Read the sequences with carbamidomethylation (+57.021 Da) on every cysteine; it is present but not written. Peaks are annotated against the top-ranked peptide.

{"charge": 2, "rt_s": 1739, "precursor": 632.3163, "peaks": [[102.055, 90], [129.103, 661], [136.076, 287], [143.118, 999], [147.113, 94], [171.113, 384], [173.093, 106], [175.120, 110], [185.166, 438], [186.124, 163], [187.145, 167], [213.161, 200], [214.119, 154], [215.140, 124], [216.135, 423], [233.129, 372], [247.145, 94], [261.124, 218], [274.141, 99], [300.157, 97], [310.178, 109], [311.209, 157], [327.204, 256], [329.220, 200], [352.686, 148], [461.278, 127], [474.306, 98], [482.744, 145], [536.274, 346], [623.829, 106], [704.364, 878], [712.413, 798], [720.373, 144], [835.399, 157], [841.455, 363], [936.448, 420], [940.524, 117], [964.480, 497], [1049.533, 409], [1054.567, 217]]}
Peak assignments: y1 +K (147.113), y2 +Y (310.178), y4 +PE (536.274), y6 +PA (704.364), y6^2+ (352.686), y8 +PY (964.480), y8^2+ (482.744), b2 +GI (171.113), b3 +E (300.157), y1-H2O (129.103), b9-H2O (936.448), a2 (143.118), int(PY-CO) (233.129), int(PY) (261.124), imm E (102.055), imm Y (136.076)
Call: GIEPYPAPEYK
ID confidence: 0.99
Modifications: none; Elemental formula: C60H86N12O18; Matched intensity: 52%; Backbone bonds with an ion: 6 of 10; Observed mass: 1262.618 Da; Order taken from the database: G1-I2, P4-Y5, P6-A7, P8-E9
Probable second peptide in the scan: SKLTDMDLSVR [z=2] - y1 (175.120), b2 (216.135), b3 (329.220), y4 (474.306), y6 (720.373), y7 (835.399), y9 (1049.533)

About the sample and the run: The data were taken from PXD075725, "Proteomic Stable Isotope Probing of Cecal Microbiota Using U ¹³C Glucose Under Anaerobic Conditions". Recorded for this sample: organism: mouse cecal microbiota; treatment: 100% U-13C glucose labelling; medium: deoxygenated M9 medium with 0.3 g/L sodium thioglycolate; setting: anaerobic incubation. Proteins were digested with trypsin. Acquisition details: instrument Orbitrap Fusion Lumos, fragmentation HCD.